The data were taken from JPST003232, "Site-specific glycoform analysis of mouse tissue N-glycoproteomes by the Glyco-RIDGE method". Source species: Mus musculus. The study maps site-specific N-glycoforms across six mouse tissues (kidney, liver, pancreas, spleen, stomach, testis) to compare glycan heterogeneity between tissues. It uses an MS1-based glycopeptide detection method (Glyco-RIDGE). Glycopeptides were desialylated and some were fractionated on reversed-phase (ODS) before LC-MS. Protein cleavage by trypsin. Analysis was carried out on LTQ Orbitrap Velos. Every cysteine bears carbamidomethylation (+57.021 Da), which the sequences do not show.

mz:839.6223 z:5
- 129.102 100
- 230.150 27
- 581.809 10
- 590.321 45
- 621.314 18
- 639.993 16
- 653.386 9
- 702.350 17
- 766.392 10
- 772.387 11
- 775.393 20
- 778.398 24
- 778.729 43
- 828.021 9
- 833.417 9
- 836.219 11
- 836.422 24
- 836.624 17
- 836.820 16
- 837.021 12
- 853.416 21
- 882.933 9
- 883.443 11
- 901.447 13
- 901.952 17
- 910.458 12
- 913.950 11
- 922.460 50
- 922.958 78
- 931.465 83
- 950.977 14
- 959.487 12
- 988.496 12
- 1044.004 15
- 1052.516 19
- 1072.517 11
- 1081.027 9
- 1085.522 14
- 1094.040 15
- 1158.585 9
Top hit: RPFRPRPPQQPTTEGGDGETKPSQGPTDGSRPEPQRPR
Posterior probability: 0.60
Fragment ions: [(653.386, "y5"), (590.321, "y10 2+"), (775.393, "y14 2+"), (882.933, "y16 2+"), (931.465, "y17 2+"), (621.314, "y17 3+"), (959.487, "b17 2+"), (639.993, "b17 3+"), (1052.516, "b19 2+"), (778.398, "b21 3+"), (901.447, "b25 3+"), (581.809, "y10-NH3 2+"), (766.392, "y14-H2O 2+"), (922.460, "y17-H2O 2+"), (922.958, "y17-NH3 2+"), (950.977, "b17-NH3 2+"), (1044.004, "b19-NH3 2+"), (1094.040, "b20-H2O 2+"), (1158.585, "b21-NH3 2+"), (836.219, "parent-NH3 5+"), (230.150, "int. TK"), (778.729, "b21 3+ isotope"), (836.422, "parent-NH3 5+ isotope"), (836.624, "parent-NH3 5+ 2nd isotope"), (836.820, "parent-NH3 5+ 3rd isotope")]